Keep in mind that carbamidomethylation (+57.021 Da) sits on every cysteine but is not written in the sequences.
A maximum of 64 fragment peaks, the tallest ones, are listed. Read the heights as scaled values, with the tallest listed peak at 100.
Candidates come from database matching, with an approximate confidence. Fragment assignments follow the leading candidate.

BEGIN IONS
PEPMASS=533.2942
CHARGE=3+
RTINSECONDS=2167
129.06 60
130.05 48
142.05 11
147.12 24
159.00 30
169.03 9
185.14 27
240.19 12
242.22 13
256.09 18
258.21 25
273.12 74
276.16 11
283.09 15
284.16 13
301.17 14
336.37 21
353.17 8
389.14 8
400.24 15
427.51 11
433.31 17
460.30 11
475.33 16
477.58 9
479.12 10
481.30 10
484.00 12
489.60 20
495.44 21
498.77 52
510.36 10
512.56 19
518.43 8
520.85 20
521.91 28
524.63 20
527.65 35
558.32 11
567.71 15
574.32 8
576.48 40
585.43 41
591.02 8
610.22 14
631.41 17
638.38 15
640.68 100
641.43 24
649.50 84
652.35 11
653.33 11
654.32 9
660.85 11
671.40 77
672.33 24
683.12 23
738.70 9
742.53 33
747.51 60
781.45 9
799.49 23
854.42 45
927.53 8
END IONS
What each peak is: {"649.50": "y11^2+", "671.40": "y6", "273.12": "a2", "129.06": "y1-18", "585.43": "y10^2+", "527.65": "precursor-18^3+", "742.53": "y12^2+", "159.00": "immonium W", "258.21": "y2-18", "672.33": "y6 isotope", "147.12": "y1", "799.49": "y7 or b6", "520.85": "y9^2+", "400.24": "b6^2+ or y7^2+", "301.17": "b2", "276.16": "y2", "558.32": "b4", "460.30": "y4", "781.45": "b6-18 or y7-18", "927.53": "b7 or y8", "389.14": "y3", "574.32": "y5"}
Peptide call: NWQELKKPNALEK (0.99)
Mods: none; Elemental formula: C72H116N20O21; Monoisotopic mass: 1596.8624 Da; Mass error: -1.0 ppm; Precursor neutral mass: 1596.861 Da; Stretches of unproven order: L5-K7

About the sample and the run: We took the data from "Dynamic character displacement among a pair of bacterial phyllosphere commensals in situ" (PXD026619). The study covers Rhizobium sp. Leaf68 and Sphingomonas sp. Leaf257. The proteins were cleaved with trypsin. Instrument: Orbitrap Fusion (fragmentation by HCD). Expect fragment mass errors of up to 0.5 m/z.